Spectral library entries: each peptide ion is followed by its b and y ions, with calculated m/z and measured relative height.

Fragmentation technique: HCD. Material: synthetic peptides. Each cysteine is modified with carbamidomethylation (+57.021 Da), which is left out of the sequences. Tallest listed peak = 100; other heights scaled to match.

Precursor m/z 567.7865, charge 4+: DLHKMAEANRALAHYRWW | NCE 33
205.10 21 y1
229.12 14 b2
313.16 2 b5++
348.68 3 b6++
355.67 3 y4++
366.18 95 b3
389.53 4 b10+++
391.18 8 y2
413.21 11 b11+++
420.22 2 y9+++
424.20 85 y5++
448.72 1 b8++
450.90 5 b12+++
459.72 13 y6++
474.58 6 b13+++
481.92 51 y11+++
494.27 23 b4
516.26 2 y7++
520.27 15 b14+++
524.93 7 y12+++
547.28 32 y3
548.61 22 y13+++
551.78 6 y8++
574.62 2 b15+++
583.79 8 b10++
592.29 53 y14+++
619.31 26 b11++
625.31 8 b5
626.66 11 b16+++
629.83 5 y9++
634.99 100 y15+++
675.85 20 b12++
680.68 67 y16+++
686.85 9 y10++
688.68 5 b17+++
710.34 94 y4
711.37 88 b13++
722.37 33 y11++
779.90 3 b14++
786.89 29 y12++
822.41 60 y13++
825.39 4 b7
847.40 15 y5
887.93 58 y14++
918.44 6 y6
951.98 11 y15++

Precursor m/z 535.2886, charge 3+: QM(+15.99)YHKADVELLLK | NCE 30
147.11 100 y1
260.20 51 y2
276.10 6 b2
352.66 6 b5++
373.28 8 y3
486.36 23 y4
495.23 6 b8++
514.82 30 y9++
583.35 22 y10++
615.41 30 y5
616.29 20 b10++
672.83 11 b11++
714.48 23 y6
729.38 9 b12++
738.40 15 y12++
829.50 27 y7
900.54 37 y8
1028.64 12 y9

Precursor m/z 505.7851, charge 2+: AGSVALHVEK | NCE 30
129.07 20 b2
147.11 39 y1
216.10 30 b3
276.16 12 y2
315.17 15 b4
375.22 14 y3
386.20 8 b5
398.24 20 y7++
441.76 36 y8++
470.27 43 y9++
512.28 29 y4
625.37 35 y5
696.40 100 y6
735.41 10 b8
795.47 22 y7
864.46 11 b9
882.50 15 y8
939.53 13 y9

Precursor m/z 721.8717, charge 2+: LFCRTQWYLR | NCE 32
175.12 100 y1
261.16 21 b2
288.20 21 y2
421.19 5 b3
451.27 22 y3
496.74 9 b7++
511.78 7 y7++
577.29 26 b4
578.27 14 b8++
591.80 13 y8++
637.35 22 y4
665.33 8 y9++
765.40 19 y5
806.40 25 b6
866.45 49 y6
992.48 33 b7
1155.54 44 b8
1268.62 43 b9

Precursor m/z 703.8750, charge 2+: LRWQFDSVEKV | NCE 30
246.18 49 y2
270.19 6 b2
375.22 14 y3
456.27 3 b3
467.23 6 b7++
561.32 14 y5
584.33 9 b4
645.34 4 b10++
676.35 4 y6
731.40 7 b5
823.42 3 y7
846.43 38 b6
933.46 30 b7
951.48 3 y8
1032.53 50 b8
1137.56 3 y9
1161.57 100 b9

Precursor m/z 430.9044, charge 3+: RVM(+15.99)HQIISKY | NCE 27
182.08 49 y1
199.11 1 y3++
202.11 1 b3++
255.65 2 y4++
256.18 2 b2
270.64 14 b4++
310.18 15 y2
312.19 1 y5++
334.67 100 b5++
376.22 4 y6++
391.21 47 b6++
397.21 28 y3
403.21 11 b3
444.75 3 y7++
447.75 13 b7++
491.27 10 b8++
510.29 27 y4
540.27 45 b4
555.32 7 b9++
623.38 19 y5
668.33 8 b5
751.43 4 y6
781.41 6 b6
888.49 1 y7
894.50 7 b7
981.53 3 b8

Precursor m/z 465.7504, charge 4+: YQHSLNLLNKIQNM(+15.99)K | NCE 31
147.11 30 y1
258.61 4 b4++
294.15 8 y2
372.18 10 b6++
373.22 5 y9+++
389.22 18 y6++
408.19 21 y3
428.72 4 b7++
429.19 27 b3
446.24 100 y7++
502.78 93 y8++
516.22 25 b4
536.25 37 y4
559.32 47 y9++
616.34 23 y10++
629.30 22 b5
649.33 92 y5
716.40 5 y12++
743.35 45 b6
777.43 19 y6
856.43 20 b7
857.44 4 b14++
891.47 35 y7
1004.56 9 y8